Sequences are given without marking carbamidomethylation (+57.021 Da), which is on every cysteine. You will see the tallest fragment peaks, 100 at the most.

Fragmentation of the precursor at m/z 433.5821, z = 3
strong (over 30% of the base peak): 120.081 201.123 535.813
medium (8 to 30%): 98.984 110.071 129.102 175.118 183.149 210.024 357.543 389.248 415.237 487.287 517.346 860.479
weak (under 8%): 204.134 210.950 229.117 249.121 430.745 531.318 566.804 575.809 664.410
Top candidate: DLPIDTLKLDR, probability 70%; or DLPIDTLKIDR, probability 30%
Fragment matches, taking the likeliest candidate: 175.118 is y1; 201.123 is a2; 229.117 is b2; 357.543 is y9+++; 430.745 is y7++; 487.287 is y8++; 531.318 is y4; 535.813 is y9++; 860.479 is y7

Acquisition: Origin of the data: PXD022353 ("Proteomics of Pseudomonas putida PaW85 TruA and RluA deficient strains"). Species of origin: Pseudomonas putida KT2440. The sample: strain: PaW85 (KT2440 isogenic); material: whole cells; genotype: rluA deletion; medium: M9 glucose + casamino acids; time: mid-log phase. Digestion was done with trypsin. The data come from LTQ Orbitrap XL.